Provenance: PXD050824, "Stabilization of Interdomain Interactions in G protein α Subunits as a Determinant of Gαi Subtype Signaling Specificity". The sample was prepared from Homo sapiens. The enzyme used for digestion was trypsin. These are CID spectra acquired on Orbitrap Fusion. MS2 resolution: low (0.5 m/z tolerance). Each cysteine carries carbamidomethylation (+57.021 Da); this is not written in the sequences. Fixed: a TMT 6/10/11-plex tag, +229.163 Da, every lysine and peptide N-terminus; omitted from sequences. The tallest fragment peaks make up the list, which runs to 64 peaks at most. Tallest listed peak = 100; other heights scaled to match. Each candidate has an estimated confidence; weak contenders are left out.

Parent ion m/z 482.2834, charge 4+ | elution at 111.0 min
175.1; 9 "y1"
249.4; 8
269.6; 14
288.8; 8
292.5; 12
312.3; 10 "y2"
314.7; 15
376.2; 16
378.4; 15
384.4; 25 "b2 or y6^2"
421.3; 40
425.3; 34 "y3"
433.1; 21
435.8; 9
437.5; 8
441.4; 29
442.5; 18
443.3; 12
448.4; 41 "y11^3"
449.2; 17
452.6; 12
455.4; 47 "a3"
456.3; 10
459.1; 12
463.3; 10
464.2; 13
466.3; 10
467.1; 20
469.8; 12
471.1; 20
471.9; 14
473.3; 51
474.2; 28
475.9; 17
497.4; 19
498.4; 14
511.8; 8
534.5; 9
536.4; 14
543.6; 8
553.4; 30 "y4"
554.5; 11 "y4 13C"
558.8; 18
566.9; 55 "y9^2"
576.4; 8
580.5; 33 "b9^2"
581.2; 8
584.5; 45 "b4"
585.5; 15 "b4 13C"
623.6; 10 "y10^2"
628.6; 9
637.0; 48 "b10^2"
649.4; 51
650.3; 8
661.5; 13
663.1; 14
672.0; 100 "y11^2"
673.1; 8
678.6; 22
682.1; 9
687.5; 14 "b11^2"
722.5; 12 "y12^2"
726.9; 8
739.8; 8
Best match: GPVTPLHLDLTQLHR (99%)
PTMs: only the fixed ones
Formula: C84[13C]4H145N24[15N]O23
Monoisotopic mass: 1925.1050 Da
Error: -0.2 ppm
Source protein: Pleckstrin homology domain-containing family N member 1 (PLEKHN1, Q494U1)
Residues: 420-434
Organism: Homo sapiens
Measured neutral mass: 1925.104 Da
Residues whose order the peaks leave open: G1-V3, H7-D9